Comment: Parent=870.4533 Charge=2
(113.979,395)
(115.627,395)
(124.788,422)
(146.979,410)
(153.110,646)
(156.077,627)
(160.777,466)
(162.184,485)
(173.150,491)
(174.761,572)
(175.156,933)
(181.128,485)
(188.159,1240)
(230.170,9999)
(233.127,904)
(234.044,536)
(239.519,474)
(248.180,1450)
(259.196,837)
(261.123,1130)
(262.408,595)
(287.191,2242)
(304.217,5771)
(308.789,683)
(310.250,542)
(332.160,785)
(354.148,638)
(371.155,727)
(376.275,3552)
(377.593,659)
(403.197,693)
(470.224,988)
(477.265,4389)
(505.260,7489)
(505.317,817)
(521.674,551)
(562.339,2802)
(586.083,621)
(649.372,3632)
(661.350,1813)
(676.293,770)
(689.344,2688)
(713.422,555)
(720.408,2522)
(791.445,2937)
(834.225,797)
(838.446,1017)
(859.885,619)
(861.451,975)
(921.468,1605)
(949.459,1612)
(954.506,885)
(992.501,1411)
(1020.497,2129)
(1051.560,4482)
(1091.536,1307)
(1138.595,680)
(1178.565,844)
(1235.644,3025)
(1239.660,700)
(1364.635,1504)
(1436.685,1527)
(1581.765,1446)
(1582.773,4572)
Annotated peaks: 376.275 -> y_1 +K[TMT6plex]; 505.317 -> y_2 +E; 562.339 -> y_3 +G; 649.372 -> y_4 +S; 720.408 -> y_5 +A; 791.445 -> y_6 +A; 954.506 -> y_7 +Y; 1051.560 -> y_8 +P; 1138.595 -> y_9 +S; 1235.644 -> y_10 +P; 287.191 -> b_1 +[TMT6plex]-G; 505.260 -> b_2 +W[Dioxidation]; 689.344 -> b_4 +PS; 949.459 -> b_6 +PY; 1020.497 -> b_7 +A; 1091.536 -> b_8 +A; 1178.565 -> b_9 +S; 1364.635 -> b_11 +GE; 1436.685 -> y_11-17; 259.196 -> a_1; 477.265 -> a_2; 661.350 -> a_4; 921.468 -> a_6; 992.501 -> a_7; 861.451 -> prec-18^2; 233.127 -> internal PY-28; 261.123 -> internal PY; 332.160 -> internal PYA; 403.197 -> internal PYAA; 230.170 -> tag ion
Candidate sequences:
- [TMT6plex]-GW[Dioxidation]PSPYAASGEK[TMT6plex], probability 90%
Elemental formula: C73[13C]8H120N16[15N]2O24; Precursor mass error: -0.7 ppm; Explained intensity: 69%; Neutral mass: 1738.892 Da

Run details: Source species: Mus musculus. Conditions of this sample: strain: C57BL/6J; genotype: wild type. The sample was digested using trypsin. Mass spectrometer: Orbitrap Fusion Lumos.